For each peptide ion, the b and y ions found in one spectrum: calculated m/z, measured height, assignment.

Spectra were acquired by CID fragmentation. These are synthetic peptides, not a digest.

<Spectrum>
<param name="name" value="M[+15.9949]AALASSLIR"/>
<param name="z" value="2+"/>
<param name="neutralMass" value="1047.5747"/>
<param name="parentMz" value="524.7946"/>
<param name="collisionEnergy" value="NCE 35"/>
<mass>175.12 219.08 288.20 290.12 401.29 403.20 415.76 451.28 474.24 488.32 561.27 575.35 646.39 648.30 759.47 761.39 830.51 874.47 901.55</mass>
<rel_int>5 71 9 44 9 42 5 1 42 26 11 76 100 4 92 7 46 9 5</rel_int>
<annotation>"y1" "b2" "y2" "b3" "y3" "b4" "y8^2" "y9^2" "b5" "y4" "b6" "y5" "y6" "b7" "y7" "b8" "y8" "b9" "y9"</annotation>
</Spectrum>

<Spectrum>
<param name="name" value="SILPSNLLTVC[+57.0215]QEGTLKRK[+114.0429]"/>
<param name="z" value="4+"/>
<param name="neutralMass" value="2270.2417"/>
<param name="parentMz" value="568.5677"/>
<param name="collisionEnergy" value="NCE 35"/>
<mass>201.12 314.21 411.26 411.88 444.91 478.59 516.28 537.31 553.98 612.34 617.32 621.00 653.35 666.86 691.05 717.38 725.42 773.92 838.50</mass>
<rel_int>8 8 1 2 4 15 10 3 3 4 23 1 52 9 100 36 11 5 2</rel_int>
<annotation>"b2" "b3" "b4" "y9^3" "y10^3" "y11^3" "y12^3" "y8^2" "y13^3" "b6" "y9^2" "y15^3" "y16^3" "y10^2" "y17^3" "y11^2" "b7" "y12^2" "b8"</annotation>
</Spectrum>

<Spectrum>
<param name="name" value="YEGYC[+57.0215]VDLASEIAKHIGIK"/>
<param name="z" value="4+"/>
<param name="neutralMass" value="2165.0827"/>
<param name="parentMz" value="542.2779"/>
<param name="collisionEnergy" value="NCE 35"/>
<mass>293.11 293.86 350.13 427.26 440.29 465.60 498.63 504.81 513.20 548.33 551.97 567.36 583.85 606.33 625.33 636.30 640.39 668.35 673.23 674.00 697.90 747.44 772.30 827.45 887.32 1000.41 1002.02</mass>
<rel_int>9 1 2 9 2 15 5 2 6 9 5 2 36 2 34 2 45 2 23 10 100 18 4 9 15 2 1</rel_int>
<annotation>"b2" "y8^3" "b3" "y12^3" "y8^2" "y13^3" "y14^3" "y9^2" "b4" "y10^2" "y15^3" "y5" "y11^2" "y16^3" "y17^3" "b17^3" "y12^2" "y18^3" "b5" "b18^3" "y13^2" "y14^2" "b6" "y15^2" "b7" "b8" "y18^2"</annotation>
</Spectrum>

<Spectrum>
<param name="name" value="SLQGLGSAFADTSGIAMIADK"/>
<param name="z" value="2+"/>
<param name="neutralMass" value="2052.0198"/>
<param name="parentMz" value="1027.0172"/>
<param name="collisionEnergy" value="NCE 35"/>
<mass>333.18 386.20 446.26 499.29 503.77 556.31 561.28 577.30 643.34 648.34 714.38 749.37 761.42 777.88 818.44 834.42 861.45 862.93 905.48 926.96 932.48 983.50 1006.52 1047.51 1121.55 1148.56 1192.59 1235.59 1292.61 1339.66 1405.70 1410.69 1476.73 1497.73 1554.75 1607.77 1667.83 1720.86 1724.85 1791.89 1852.91 1906.92</mass>
<rel_int>18 2 18 5 2 5 3 13 8 60 16 8 10 3 24 8 26 21 34 47 24 18 27 11 45 13 60 18 10 100 35 21 15 18 44 11 5 21 8 3 2 5</rel_int>
<annotation>"y3" "b4" "y4" "b5" "y10^2" "b6" "y11^2" "y5" "b7" "y6" "b8" "y15^2" "y7" "y16^2" "y8" "y17^2" "b9" "y18^2" "y9" "y19^2" "b10" "y20^2" "y10" "b11" "y11" "b12" "y12" "b13" "b14" "y13" "b15" "y14" "b16" "y15" "y16" "b17" "y17" "b18" "y18" "b19" "y19" "b20"</annotation>
</Spectrum>

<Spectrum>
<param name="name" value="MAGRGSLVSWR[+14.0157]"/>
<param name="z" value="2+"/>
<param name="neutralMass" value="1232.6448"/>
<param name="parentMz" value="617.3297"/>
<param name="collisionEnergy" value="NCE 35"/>
<mass>189.13 203.08 260.11 280.63 337.18 375.21 381.22 386.71 409.73 416.21 430.23 462.25 473.23 487.78 516.29 523.27 551.81 560.26 561.31 673.35 674.40 761.43 772.41 818.45 859.45 974.55 1031.57 1045.52</mass>
<rel_int>18 5 5 1 2 12 4 3 2 29 5 31 6 12 16 9 15 6 34 14 20 20 54 100 40 1 3 74</rel_int>
<annotation>"y1" "b2" "b3" "b6^2" "b7^2" "y2" "y6^2" "b8^2" "y7^2" "b4" "b9^2" "y3" "b5" "y8^2" "y9^2" "b10^2" "y10^2" "b6" "y4" "b7" "y5" "y6" "b8" "y7" "b9" "y8" "y9" "b10"</annotation>
</Spectrum>

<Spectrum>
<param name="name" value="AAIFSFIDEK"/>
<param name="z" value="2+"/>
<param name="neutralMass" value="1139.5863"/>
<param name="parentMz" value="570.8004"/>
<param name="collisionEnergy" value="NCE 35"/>
<mass>256.17 276.16 326.17 391.18 403.23 443.22 490.27 499.76 504.27 535.28 637.33 651.33 738.37 750.42 865.45 885.44 994.49 998.52 1069.56</mass>
<rel_int>24 7 6 26 17 6 21 87 15 7 9 21 64 19 9 100 6 29 1</rel_int>
<annotation>"b3" "y2" "y5^2" "y3" "b4" "y7^2" "b5" "y8^2" "y4" "y9^2" "b6" "y5" "y6" "b7" "b8" "y7" "b9" "y8" "y9"</annotation>
</Spectrum>

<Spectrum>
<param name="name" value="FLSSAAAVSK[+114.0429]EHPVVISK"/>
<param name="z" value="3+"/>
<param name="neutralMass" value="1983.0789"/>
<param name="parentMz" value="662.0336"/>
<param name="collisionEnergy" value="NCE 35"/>
<mass>234.14 261.16 347.23 348.19 390.24 435.22 446.30 454.76 506.26 538.79 545.37 575.83 577.30 603.31 619.35 642.42 648.34 668.88 671.84 704.40 720.37 739.92 747.40 769.90 775.44 779.48 818.95 819.44 834.44 862.47 875.98 908.52 919.49</mass>
<rel_int>3 12 2 3 2 1 3 1 5 2 2 27 5 3 18 15 3 4 2 26 1 54 3 2 11 2 19 13 2 100 11 2 4</rel_int>
<annotation>"y2" "b2" "y3" "b3" "y7^2" "b4" "y4" "y8^2" "b5" "b10^2" "y5" "y9^2" "b6" "b11^2" "y10^2" "y6" "b7" "y11^2" "b12^2" "y12^2" "b13^2" "y13^2" "b8" "b14^2" "y14^2" "y7" "y15^2" "b15^2" "b9" "y16^2" "b16^2" "y8" "b17^2"</annotation>
</Spectrum>

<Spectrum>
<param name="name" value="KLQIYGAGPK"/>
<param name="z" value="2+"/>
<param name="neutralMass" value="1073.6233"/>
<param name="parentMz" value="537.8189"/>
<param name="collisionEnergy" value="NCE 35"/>
<mass>215.13 242.19 244.17 296.66 301.19 352.21 353.20 370.24 372.22 387.73 416.24 417.23 429.25 464.77 473.77 483.33 592.31 646.39 703.41 705.39 774.45 831.47 833.45 928.53 946.54</mass>
<rel_int>4 14 12 2 10 7 7 5 5 1 4 5 19 3 14 16 35 12 5 56 9 15 100 13 90</rel_int>
<annotation>"y5^2" "b2" "y2" "y6^2" "y3" "b6^2" "y7^2" "b3" "y4" "b7^2" "b8^2" "y8^2" "y5" "b9^2" "y9^2" "b4" "y6" "b5" "b6" "y7" "b7" "b8" "y8" "b9" "y9"</annotation>
</Spectrum>

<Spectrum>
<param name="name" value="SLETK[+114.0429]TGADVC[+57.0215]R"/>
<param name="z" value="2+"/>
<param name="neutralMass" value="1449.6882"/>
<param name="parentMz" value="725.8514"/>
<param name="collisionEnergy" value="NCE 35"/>
<mass>330.17 335.15 431.21 434.22 510.75 549.24 561.27 620.28 625.79 673.35 677.30 682.34 774.40 778.35 831.42 902.46 1017.48 1020.49 1116.55 1121.54 1250.58 1276.58</mass>
<rel_int>4 18 6 26 8 31 49 15 24 29 67 3 19 100 4 12 12 20 10 16 5 5</rel_int>
<annotation>"b3" "y2" "b4" "y3" "y8^2" "y4" "y9^2" "y5" "y10^2" "b5" "y6" "y11^2" "b6" "y7" "b7" "b8" "b9" "y8" "b10" "y9" "y10" "b11"</annotation>
</Spectrum>

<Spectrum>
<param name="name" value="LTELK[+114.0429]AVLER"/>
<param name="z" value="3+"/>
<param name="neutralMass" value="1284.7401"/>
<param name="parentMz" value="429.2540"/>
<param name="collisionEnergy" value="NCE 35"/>
<mass>152.58 175.12 209.13 215.14 258.66 294.18 304.16 344.18 350.21 385.72 415.25 417.25 435.26 457.27 471.79 491.80 516.31 536.31 556.32 586.84 587.35 699.40 770.44 869.51</mass>
<rel_int>1 6 4 11 7 4 18 8 7 17 18 100 6 14 9 6 22 21 3 19 30 6 10 2</rel_int>
<annotation>"y2^2" "y1" "y3^2" "b2" "y4^2" "y5^2" "y2" "b3" "b5^2" "b6^2" "y6^2" "y3" "b7^2" "b4" "y7^2" "b8^2" "y4" "y8^2" "b9^2" "y9^2" "y5" "b5" "b6" "b7"</annotation>
</Spectrum>

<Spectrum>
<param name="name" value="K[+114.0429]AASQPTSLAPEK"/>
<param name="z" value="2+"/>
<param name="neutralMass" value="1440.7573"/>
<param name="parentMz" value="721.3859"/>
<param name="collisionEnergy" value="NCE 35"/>
<mass>276.16 314.18 373.21 385.22 443.22 444.25 472.25 529.28 557.33 564.80 583.81 600.31 644.36 697.36 745.41 798.41 842.46 885.44 970.52 998.53 1057.55 1069.56 1128.59 1199.63 1295.66</mass>
<rel_int>2 15 53 22 1 25 9 2 5 6 6 47 8 2 3 3 100 3 13 22 46 60 57 6 5</rel_int>
<annotation>"y2" "b2" "y3" "b3" "b8^2" "y4" "b4" "y10^2" "y5" "y11^2" "b11^2" "b5" "y6" "b6" "y7" "b7" "y8" "b8" "y9" "b9" "y10" "b10" "y11" "y12" "b12"</annotation>
</Spectrum>

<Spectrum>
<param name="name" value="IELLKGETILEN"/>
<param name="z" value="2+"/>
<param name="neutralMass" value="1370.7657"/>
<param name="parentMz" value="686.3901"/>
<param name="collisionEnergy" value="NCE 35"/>
<mass>243.13 262.10 327.71 356.22 375.19 442.76 452.24 469.30 488.27 499.30 555.84 565.33 589.32 597.40 620.36 629.85 654.42 718.36 775.38 783.46 884.51 903.48 997.59 1016.56 1110.68 1129.65 1239.72</mass>
<rel_int>20 8 1 11 19 4 2 13 8 23 22 14 16 15 100 34 19 2 16 25 17 18 70 11 41 13 16</rel_int>
<annotation>"b2" "y2" "b6^2" "b3" "y3" "b8^2" "y8^2" "b4" "y4" "b9^2" "b10^2" "y10^2" "y5" "b5" "b11^2" "y11^2" "b6" "y6" "y7" "b7" "b8" "y8" "b9" "y9" "b10" "y10" "b11"</annotation>
</Spectrum>